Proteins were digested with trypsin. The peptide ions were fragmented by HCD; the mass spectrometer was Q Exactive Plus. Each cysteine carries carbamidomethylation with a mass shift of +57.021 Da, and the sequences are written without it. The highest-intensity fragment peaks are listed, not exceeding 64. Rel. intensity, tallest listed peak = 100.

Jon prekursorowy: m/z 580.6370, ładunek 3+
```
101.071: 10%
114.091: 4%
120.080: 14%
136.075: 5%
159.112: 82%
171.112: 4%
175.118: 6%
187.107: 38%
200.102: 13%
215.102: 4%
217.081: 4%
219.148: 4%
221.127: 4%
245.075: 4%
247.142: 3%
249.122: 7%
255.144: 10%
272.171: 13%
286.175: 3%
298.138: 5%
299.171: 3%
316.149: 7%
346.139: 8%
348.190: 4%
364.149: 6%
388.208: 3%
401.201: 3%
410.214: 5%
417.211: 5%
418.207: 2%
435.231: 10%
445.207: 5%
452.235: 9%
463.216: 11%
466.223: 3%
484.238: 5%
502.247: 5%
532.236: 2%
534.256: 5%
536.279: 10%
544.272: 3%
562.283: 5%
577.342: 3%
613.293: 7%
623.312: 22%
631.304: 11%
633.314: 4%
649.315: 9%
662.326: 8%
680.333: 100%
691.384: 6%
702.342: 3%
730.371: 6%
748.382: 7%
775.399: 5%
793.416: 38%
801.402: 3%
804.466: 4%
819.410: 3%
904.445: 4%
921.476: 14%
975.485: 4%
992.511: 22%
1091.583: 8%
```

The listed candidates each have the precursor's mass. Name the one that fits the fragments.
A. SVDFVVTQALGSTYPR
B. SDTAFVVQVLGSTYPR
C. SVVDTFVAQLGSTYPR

C; SVVDTFVAQLGSTYPR. Matched b and y ions per candidate: 10 for A, 7 for B and 17 for C.

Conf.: very strong
Matched peaks: [(101.071, "immonium Q"), (120.080, "immonium F"), (136.075, "immonium Y"), (159.112, "a2"), (171.112, "internal VA"), (175.118, "y1"), (187.107, "b2"), (200.102, "internal AQ"), (215.102, "internal VD"), (217.081, "internal DT"), (219.148, "internal FV-CO"), (221.127, "internal TF-CO"), (247.142, "internal FV"), (249.122, "internal TF"), (255.144, "y2-NH3"), (272.171, "y2"), (286.175, "b3"), (298.138, "internal VDT-H2O"), (299.171, "internal VAQ"), (316.149, "internal VDT"), (346.139, "internal DTF-H2O"), (348.190, "internal TFV"), (364.149, "internal DTF"), (388.208, "y7-H2O^2"), (401.201, "b4"), (418.207, "y3-NH3"), (435.231, "y3"), (452.235, "y8-H2O^2"), (463.216, "internal VDTF"), (484.238, "b5-H2O"), (502.247, "b5"), (536.279, "y4"), (623.312, "y5"), (631.304, "b6-H2O"), (649.315, "b6"), (662.326, "y6-H2O"), (680.333, "y6"), (730.371, "b7-H2O"), (748.382, "b7"), (775.399, "y7-H2O"), (793.416, "y7"), (801.402, "b8-H2O"), (819.410, "b8"), (904.445, "y8-NH3"), (921.476, "y8"), (975.485, "y9-NH3"), (992.511, "y9"), (1091.583, "y10")]